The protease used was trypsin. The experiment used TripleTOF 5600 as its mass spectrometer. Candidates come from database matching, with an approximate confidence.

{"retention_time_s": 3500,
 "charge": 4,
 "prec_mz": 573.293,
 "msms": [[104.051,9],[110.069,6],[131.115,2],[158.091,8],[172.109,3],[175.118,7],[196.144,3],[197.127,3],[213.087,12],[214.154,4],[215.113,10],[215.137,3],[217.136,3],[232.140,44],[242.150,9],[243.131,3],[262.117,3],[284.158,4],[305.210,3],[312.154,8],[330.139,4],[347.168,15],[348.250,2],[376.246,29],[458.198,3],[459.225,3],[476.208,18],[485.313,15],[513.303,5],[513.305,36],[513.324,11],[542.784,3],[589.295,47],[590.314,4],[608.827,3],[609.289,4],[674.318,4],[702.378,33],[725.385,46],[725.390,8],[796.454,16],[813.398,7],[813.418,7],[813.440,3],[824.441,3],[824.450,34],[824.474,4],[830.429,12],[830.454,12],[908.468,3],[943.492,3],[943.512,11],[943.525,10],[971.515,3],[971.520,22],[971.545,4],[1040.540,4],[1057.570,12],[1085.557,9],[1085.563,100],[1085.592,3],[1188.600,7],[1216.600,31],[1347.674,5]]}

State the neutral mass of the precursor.
The value is 2289.143 Da, the product of (m/z − 1.00728) and 4.

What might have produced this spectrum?
[+304.2054]-AHPDVFNMMLQILEDGR
Assignment confidence: secure

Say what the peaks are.
y1 (175.118) | y2 (232.140) | y3 (347.168) | y4 (476.208) | y5 (589.295) | y6 (702.378) | y7 (830.429) | y8 (943.525) | b1 (376.246) | b2 (513.305) | b4 (725.390) | b5 (824.450) | b6 (971.520) | b7 (1085.563) | b8 (1216.600) | b9 (1347.674) | b9 2+ (674.318) | y1-NH3 (158.091) | y2-NH3 (215.113) | y3-NH3 (330.139) | y4-H2O (458.198) | y7-NH3 (813.418) | a1 (348.250) | a2 (485.313) | a5 (796.454) | a7 (1057.570) | a8 (1188.600) | int(PD) (213.087) | int(LQ-CO) (214.154) | int(LE-CO) (215.137) | int(LQ) (242.150) | int(LE) (243.131) | int(FN) (262.117) | int(PDV) (312.154) | imm(M) (104.051) | imm(H) (110.069) | intact tag (305.210)

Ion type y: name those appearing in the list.
y1, y2, y3, y4, y5, y6, y7 and y8.

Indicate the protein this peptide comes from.
Clp R domain-containing protein (Ahy_A08g041178, A0A445C1V2), residues 755 to 771; the same sequence is also encoded elsewhere (other genes: 2).

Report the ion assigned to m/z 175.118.
It is y1 at m/z 175.118: the last residue (R), charge 1+.

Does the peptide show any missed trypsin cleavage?
None were missed.